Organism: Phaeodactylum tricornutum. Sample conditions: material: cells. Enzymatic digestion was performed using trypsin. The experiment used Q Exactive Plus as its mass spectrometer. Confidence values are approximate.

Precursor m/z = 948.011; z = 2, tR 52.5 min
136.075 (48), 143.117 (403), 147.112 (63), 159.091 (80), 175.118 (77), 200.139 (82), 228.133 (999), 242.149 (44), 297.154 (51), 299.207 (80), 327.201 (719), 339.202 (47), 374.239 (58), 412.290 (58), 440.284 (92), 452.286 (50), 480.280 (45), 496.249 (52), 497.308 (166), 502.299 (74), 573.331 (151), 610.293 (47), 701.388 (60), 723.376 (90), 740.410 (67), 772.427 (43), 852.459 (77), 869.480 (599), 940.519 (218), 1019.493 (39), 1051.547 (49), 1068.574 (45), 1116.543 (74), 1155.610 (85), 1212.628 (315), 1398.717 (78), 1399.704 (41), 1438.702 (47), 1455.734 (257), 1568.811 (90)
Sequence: (cam)-IGVIGWGSQAPAQAQNLK 0.70
Marked peaks:
a_1: 143.117
y_1: 147.112
imm. W: 159.091
a_2: 200.139
b_2: 228.133
int. QAP: 297.154
a_3: 299.207
b_3: 327.201
y_3: 374.239
a_4: 412.290
b_4: 440.284
int. PAQAQ: 496.249
b_5: 497.308
y_4: 502.299
y_5: 573.331
int. PAQAQN: 610.293
y_6: 701.388
b_7: 740.410
y_7: 772.427
y_8-NH3: 852.459
y_8: 869.480
y_9: 940.519
y_10-NH3: 1051.547
y_10: 1068.574
y_11: 1155.610
y_12: 1212.628
y_13: 1398.717
y_14-NH3: 1438.702
y_14: 1455.734
y_15: 1568.811